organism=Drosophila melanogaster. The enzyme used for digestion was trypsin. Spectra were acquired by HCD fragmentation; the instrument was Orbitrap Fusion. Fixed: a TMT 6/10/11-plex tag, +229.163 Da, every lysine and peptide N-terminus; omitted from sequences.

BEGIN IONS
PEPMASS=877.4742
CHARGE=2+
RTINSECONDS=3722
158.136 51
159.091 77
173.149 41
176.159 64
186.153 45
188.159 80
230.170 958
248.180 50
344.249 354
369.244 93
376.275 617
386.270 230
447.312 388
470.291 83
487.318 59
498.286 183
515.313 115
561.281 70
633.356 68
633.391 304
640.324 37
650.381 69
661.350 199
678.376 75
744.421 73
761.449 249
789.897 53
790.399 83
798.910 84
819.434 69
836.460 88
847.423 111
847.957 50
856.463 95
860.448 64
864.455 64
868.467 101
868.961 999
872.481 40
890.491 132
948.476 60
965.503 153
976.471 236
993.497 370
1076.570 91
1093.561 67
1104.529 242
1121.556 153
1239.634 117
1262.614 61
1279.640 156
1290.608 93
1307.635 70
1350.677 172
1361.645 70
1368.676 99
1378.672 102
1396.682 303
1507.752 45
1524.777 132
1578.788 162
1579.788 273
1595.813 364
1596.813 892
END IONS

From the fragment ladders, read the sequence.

The 2+ precursor at m/z 877.4742 corresponds to a neutral mass of 1752.934 Da.

Start at 19.018 (water plus a proton) and follow the y series from the C-terminus:
y1 376.275: +357.257 = K(+229.16)
y2 447.312: +71.037 = A
y3 633.391: +186.079 = W
y4 761.449: +128.058 = Q
y5 890.491: +129.042 = E
y6 1076.570: +186.079 = W
y7 1239.634: +163.064 = Y
y8 1368.676: +129.042 = E
The whole peptide (MH+) lies 385.27 above the last y ion, matching R with the terminal +229.16

Starting from a proton (1.007), the b series reads from the N-terminus:
b1 386.270: +385.263 = R with the terminal +229.16
b2 515.313: +129.043 = E
b3 678.376: +163.063 = Y
b4 864.455: +186.079 = W
b5 993.497: +129.042 = E
b6 1121.556: +128.059 = Q
b7 1307.635: +186.079 = W
b8 1378.672: +71.037 = A
Last b ion to whole peptide (MH+, less water): 357.26 = K(+229.16)

The sequence assigned to this spectrum is REYWEQWAK, and its computed mass is 1752.935 Da.

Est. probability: 99%
Explained peaks:
159.091	immonium W
230.170	tag ion
376.275	y1
386.270	b1
447.312	y2
487.318	a2
498.286	b2-NH3
515.313	b2
561.281	b6++
633.391	y3
650.381	a3
661.350	b3-NH3
678.376	b3
744.421	y4-NH3
761.449	y4
836.460	a4
847.423	b4-NH3
864.455	b4
868.467	p-H2O++
868.961	p-NH3++
872.481	y5-H2O
890.491	y5
965.503	a5
976.471	b5-NH3
993.497	b5
1076.570	y6
1093.561	a6
1104.529	b6-NH3
1121.556	b6
1239.634	y7
1279.640	a7
1290.608	b7-NH3
1307.635	b7
1350.677	y8-H2O
1361.645	b8-NH3
1368.676	y8
1378.672	b8